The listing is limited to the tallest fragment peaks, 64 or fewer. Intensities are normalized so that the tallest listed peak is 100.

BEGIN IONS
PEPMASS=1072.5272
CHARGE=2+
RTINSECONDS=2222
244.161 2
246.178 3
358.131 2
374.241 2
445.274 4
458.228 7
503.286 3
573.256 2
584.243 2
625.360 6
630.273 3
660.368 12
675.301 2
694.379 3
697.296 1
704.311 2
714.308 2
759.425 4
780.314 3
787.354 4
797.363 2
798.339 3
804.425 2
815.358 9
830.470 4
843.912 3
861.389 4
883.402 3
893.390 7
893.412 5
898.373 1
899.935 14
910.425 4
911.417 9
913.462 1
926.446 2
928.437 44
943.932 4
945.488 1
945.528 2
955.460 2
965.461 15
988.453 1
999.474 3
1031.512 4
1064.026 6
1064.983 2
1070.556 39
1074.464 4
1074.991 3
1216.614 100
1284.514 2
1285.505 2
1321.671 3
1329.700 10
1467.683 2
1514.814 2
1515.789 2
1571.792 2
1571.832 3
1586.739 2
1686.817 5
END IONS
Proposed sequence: TIENN(+0.98)GGQIPSSDAVTNAQVK
Est. probability: 0.99
Theoretical neutral mass: 2143.0393 Da
Error: +0.3 ppm
Bond coverage: 13 of 20
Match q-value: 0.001
Measured neutral mass: 2143.040 Da
Order taken from the database: T1-I2, E3-N4, G7-Q8, P10-S12, T16-N17, V20-K21
Matched peaks: 246.178: y2; 374.241: y3; 445.274: y4; 660.368: y6; 759.425: y7; 830.470: y8; 945.488: y9; 1216.614: y12; 1329.700: y13; 1571.792: y16; 1686.817: y17; 843.912: y17(2+); 965.461: y19(2+); 458.228: b4; 573.256: b5; 630.273: b6; 815.358: b8; 928.437: b9; 798.339: b8-NH3; 910.425: b9-H2O; 911.417: b9-NH3; 1467.683: b15-NH3; 787.354: a8; 1064.026: precursor-NH3(2+)

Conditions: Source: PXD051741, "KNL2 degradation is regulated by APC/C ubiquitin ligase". Sample origin: Arabidopsis thaliana. Sample conditions: extract: IgG bead affinity purification, in-gel tryptic digest. Protease for the digest: trypsin. Run on maXis.